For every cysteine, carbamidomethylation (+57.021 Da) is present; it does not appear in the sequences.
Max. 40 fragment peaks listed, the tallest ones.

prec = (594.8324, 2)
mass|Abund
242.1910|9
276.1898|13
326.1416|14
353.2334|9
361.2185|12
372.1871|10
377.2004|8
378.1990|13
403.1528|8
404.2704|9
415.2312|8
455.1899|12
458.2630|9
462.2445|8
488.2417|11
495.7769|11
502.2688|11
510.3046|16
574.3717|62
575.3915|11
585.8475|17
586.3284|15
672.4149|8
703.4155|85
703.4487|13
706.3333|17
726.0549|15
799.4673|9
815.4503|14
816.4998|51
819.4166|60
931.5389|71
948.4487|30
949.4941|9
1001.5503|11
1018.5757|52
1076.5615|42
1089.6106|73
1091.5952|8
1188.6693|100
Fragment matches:
574.3717,y(5)
586.3284,p-NH3++
703.4155,y(6)
799.4673,y(7)-NH3
816.4998,y(7)
1188.6693,p
Match: VASDIEGITKR
Confidence: firm
Could also be: none close
Modified residues: none
Elemental formula: C50H89N15O18
Bonds covered: 3 of 10
Residues the ladder does not order: V1-D4, G7-R11

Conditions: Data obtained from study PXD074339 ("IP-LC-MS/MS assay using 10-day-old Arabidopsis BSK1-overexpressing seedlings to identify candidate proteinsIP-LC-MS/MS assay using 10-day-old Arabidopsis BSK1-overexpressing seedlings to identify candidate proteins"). Species of origin: Arabidopsis thaliana. Enzyme: trypsin. Mass spectrometer timsTOF Pro, fragmentation CID.